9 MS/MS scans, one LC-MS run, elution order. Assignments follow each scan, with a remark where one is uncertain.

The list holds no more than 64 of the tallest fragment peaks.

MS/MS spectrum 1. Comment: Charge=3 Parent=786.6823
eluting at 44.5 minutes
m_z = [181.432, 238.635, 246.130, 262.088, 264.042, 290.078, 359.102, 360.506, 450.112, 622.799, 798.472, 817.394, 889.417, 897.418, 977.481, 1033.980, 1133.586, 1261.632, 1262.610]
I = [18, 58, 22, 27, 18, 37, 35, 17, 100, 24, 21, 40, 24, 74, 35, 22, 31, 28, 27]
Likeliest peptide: C(cam)EC(cam)IC(cam)PAGFQGVAC(cam)EVTNRK picked at isotope +2 (90%)
Cleavages seen: 7 of 19
Marked peaks: 977.481 [y8], 1133.586 [y10], 1261.632 [y11], 817.394 [y15^2+], 897.418 [y16^2+], 1033.980 [y18^2+], 290.078 [b2], 450.112 [b3], 889.417 [y7-NH3], 622.799 [y11-NH3^2+], 262.088 [a2]

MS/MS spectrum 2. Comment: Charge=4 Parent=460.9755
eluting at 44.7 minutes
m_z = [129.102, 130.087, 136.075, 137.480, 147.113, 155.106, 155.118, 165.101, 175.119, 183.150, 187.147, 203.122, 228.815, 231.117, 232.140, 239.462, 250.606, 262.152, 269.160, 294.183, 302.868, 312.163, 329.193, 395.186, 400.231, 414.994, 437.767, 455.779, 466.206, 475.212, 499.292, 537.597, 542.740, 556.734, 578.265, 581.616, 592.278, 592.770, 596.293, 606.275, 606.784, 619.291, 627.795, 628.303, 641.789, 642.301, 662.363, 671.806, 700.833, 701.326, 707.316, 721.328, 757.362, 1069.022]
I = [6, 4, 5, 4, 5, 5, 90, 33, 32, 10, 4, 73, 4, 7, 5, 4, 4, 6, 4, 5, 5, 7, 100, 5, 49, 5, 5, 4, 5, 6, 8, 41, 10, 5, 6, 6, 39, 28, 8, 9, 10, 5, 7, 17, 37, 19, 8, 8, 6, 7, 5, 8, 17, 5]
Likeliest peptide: VMPIC(cam)LPSKDYVAPGR + a calcium ion in place of two protons (+37.947 Da) (site open) (90%)
Marked peaks: 175.119 [y1], 232.140 [y2], 329.193 [y3], 165.101 [y3^2+], 400.231 [y4], 499.292 [y5], 662.363 [y6], 700.833 [y12^2+], 757.362 [y13^2+], 537.597 [y14^3+], 231.117 [b2], 671.806 [b11^2+], 721.328 [b12^2+], 312.163 [y3-NH3], 203.122 [a2], 136.075 [imm(Y)]

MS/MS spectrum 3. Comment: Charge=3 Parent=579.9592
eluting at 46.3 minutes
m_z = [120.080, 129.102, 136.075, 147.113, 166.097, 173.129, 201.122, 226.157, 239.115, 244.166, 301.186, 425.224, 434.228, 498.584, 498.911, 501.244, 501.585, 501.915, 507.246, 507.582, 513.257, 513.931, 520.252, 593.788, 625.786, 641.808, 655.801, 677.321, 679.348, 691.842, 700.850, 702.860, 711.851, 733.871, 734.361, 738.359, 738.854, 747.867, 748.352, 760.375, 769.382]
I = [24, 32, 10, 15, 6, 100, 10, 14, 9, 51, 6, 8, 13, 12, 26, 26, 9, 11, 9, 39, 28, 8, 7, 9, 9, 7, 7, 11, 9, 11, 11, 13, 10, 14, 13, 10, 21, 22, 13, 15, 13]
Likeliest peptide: SIHTLFGDKLC(cam)AIPK plus a calcium ion in place of two protons (+37.947 Da), site not determined (90%)
Marked peaks: 147.113 [y1], 244.166 [y2], 520.252 [y9^2+], 593.788 [y10^2+], 700.850 [y12^2+], 769.382 [y13^2+], 513.257 [y13^3+], 201.122 [b2], 655.801 [b11^2+], 747.867 [b13^2+], 129.102 [y1-H2O], 226.157 [y2-H2O], 641.808 [y11-NH3^2+], 691.842 [y12-H2O^2+], 760.375 [y13-H2O^2+], 738.854 [b13-H2O^2+], 173.129 [a2], 239.115 [int. HT], 120.080 [imm(F)]

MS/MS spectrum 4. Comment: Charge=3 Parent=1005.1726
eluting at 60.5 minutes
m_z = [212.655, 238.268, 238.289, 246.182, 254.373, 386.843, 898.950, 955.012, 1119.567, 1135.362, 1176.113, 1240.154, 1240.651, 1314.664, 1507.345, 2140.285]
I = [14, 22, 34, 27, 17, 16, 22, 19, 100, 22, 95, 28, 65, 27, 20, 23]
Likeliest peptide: GQNSFQISLEISYTGSRPASNMVIADVK picked at isotope +1 (35%); alternatively GQN(deam)SFQISLEISYTGSRPASNMVIADVK (20%); alternatively GQ(deam)NSFQISLEISYTGSRPASNMVIADVK (5%)
Marked peaks, assuming the first: 246.182 [y2], 955.012 [y18^2+], 1119.567 [y21^2+], 1176.113 [y22^2+], 1240.154 [y23^2+], 1240.651 [y23^2+ isotope]

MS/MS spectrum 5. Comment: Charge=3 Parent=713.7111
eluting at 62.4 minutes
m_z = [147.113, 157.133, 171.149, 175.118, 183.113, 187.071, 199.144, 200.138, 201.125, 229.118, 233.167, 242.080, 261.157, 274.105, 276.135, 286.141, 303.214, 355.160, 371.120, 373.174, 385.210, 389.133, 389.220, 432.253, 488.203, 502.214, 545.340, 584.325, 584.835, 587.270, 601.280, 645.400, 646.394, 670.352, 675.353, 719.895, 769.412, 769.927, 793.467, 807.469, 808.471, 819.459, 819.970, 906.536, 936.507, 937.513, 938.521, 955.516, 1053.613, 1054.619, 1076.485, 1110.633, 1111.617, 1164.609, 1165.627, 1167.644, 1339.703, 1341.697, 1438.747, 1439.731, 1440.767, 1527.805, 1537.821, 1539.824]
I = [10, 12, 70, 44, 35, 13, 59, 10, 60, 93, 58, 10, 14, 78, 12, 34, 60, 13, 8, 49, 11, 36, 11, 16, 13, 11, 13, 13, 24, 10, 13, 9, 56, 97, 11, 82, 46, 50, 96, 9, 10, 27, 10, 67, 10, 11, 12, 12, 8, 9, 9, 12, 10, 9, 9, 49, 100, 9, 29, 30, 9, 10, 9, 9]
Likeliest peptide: LDSGEVVVGDGGFLFTLEKR picked at isotope +1 (99%)
Cleavages seen: 16 of 19
Marked peaks: 175.118 [y1], 303.214 [y2], 432.253 [y3], 545.340 [y4], 646.394 [y5], 793.467 [y6], 906.536 [y7], 1053.613 [y8], 1110.633 [y9], 1167.644 [y10], 584.325 [y10^2+], 1339.703 [y12], 670.352 [y12^2+], 1438.747 [y13], 719.895 [y13^2+], 1537.821 [y14], 769.412 [y14^2+], 955.516 [y18^2+], 229.118 [b2], 373.174 [b4], 502.214 [b5], 601.280 [b6], 355.160 [b4-H2O], 201.125 [a2], 171.149 [int. VV-CO], 187.071 [int. GE], 199.144 [int. VV], 233.167 [int. FL-CO], 261.157 [int. FL], 286.141 [int. GEV], 385.210 [int. GEVV], 1054.619 [y8 isotope]

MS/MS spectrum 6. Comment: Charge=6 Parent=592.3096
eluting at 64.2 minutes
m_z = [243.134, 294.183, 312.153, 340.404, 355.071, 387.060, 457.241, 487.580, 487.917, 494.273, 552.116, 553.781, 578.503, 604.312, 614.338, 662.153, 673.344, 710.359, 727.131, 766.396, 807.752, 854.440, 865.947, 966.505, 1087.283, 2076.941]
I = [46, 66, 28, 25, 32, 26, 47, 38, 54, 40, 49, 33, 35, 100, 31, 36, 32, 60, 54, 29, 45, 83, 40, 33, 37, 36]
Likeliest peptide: EIPVDSPELKEALGHSIAQLNAQHNHIFYFK picked at isotope +3 (60%)
Marked peaks: 294.183 [y2], 457.241 [y3], 604.312 [y4], 854.440 [y6], 766.396 [y12^2+], 865.947 [y14^2+], 243.134 [b2], 312.153 [int. PVD]

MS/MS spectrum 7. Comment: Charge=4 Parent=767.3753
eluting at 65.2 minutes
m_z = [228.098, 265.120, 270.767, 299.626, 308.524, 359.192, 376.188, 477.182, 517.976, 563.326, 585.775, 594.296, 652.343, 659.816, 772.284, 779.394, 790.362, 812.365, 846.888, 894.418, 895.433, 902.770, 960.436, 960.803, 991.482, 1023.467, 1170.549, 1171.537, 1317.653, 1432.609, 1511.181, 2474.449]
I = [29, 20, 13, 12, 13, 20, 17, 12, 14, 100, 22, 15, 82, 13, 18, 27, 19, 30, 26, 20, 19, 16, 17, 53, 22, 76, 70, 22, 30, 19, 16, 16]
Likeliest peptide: SVSSALSNTKDSPVLFDFFEDSEPYRK picked at isotope +1 (90%)
Cleavages seen: 9 of 26
Marked peaks: 563.326 [y4], 779.394 [y6], 894.418 [y7], 1023.467 [y8], 1170.549 [y9], 585.775 [y9^2+], 1432.609 [y11], 790.362 [y12^2+], 846.888 [y13^2+], 1317.653 [y22^2+], 359.192 [int. SSAL]

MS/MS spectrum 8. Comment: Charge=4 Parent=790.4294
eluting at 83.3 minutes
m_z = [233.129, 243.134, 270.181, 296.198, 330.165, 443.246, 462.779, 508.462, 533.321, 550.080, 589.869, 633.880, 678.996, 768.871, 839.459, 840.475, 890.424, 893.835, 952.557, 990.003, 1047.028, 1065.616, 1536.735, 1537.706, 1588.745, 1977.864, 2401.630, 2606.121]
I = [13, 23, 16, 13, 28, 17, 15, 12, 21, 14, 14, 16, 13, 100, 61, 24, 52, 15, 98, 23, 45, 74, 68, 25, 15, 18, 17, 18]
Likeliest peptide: TLLRPEEILLSIEIPYSKEGEFFSAFK picked at isotope +2 (60%)
Marked peaks: 1536.735 [y13], 768.871 [y13^2+], 990.003 [y17^2+], 839.459 [b7], 952.557 [b8], 1065.616 [b9], 533.321 [b9^2+], 589.869 [b10^2+], 243.134 [int. EI], 330.165 [int. SIE]

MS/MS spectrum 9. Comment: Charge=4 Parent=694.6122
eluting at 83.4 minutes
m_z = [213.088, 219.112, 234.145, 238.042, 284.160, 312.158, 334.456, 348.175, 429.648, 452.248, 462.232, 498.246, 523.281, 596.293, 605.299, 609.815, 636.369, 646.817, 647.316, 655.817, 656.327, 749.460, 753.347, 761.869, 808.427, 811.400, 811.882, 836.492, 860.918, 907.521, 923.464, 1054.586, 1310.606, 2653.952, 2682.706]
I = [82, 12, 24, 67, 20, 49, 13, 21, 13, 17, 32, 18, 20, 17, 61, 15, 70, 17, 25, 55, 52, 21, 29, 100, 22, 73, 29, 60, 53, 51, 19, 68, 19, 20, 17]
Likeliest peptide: RGIHC(cam)AIDASQTPDVVFASILAAFSK picked at isotope +1 (99%)
Cleavages seen: 15 of 25
Marked peaks: 234.145 [y2], 452.248 [y4], 523.281 [y5], 636.369 [y6], 749.460 [y7], 836.492 [y8], 907.521 [y9], 1054.586 [y10], 348.175 [b6^2+], 808.427 [b7], 923.464 [b8], 462.232 [b8^2+], 605.299 [b11^2+], 1310.606 [b12], 655.817 [b12^2+], 761.869 [b14^2+], 811.400 [b15^2+], 860.918 [b16^2+], 596.293 [b11-H2O^2+], 646.817 [b12-H2O^2+], 647.316 [b12-NH3^2+], 753.347 [b14-NH3^2+], 213.088 [int. PD], 219.112 [int. FA], 312.158 [int. PDV]

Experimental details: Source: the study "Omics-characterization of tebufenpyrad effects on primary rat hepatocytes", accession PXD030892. The sample originates from Rattus norvegicus. Cells lysed in IP lysis buffer; media proteins acetone-precipitated; urea denaturation, TCEP reduction, iodoacetamide alkylation, trypsin digestion, C18 tip desalting; LC-MS/MS on Q Exactive. Cleavage enzyme: trypsin. The instrument was Q Exactive.